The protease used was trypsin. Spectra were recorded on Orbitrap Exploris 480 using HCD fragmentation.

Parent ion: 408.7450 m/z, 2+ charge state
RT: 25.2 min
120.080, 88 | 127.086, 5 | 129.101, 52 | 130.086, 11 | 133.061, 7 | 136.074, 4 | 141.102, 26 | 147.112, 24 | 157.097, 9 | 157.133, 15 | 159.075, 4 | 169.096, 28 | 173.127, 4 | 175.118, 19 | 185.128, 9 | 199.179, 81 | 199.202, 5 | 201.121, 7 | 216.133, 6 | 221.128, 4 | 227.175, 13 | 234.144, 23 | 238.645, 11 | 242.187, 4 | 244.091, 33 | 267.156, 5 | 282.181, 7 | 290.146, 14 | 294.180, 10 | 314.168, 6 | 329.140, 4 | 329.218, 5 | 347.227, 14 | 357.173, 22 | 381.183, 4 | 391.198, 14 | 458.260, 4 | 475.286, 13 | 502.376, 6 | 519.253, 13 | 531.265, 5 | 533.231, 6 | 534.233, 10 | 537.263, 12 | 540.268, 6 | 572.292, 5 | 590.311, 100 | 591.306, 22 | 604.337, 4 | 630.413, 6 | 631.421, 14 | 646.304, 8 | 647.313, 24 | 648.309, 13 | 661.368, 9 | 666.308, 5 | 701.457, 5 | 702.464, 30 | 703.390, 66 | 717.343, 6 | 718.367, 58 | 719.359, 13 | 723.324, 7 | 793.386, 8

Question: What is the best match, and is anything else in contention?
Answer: LLDQLSK - 99%

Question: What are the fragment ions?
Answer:
| m/z | ion |
|---|---|
| 129.101 | y1-H2O |
| 130.086 | y1-NH3 |
| 147.112 | y1 |
| 199.179 | a2 |
| 216.133 | y2-H2O |
| 227.175 | b2 |
| 234.144 | y2 |
| 329.218 | y3-H2O |
| 347.227 | y3 |
| 357.173 | internal LDQ |
| 458.260 | y4-NH3 |
| 475.286 | y4 |
| 590.311 | y5 |
| 703.390 | y6 |

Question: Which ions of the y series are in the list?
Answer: y1, y2, y3, y4, y5 and y6.

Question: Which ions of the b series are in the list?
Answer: b2.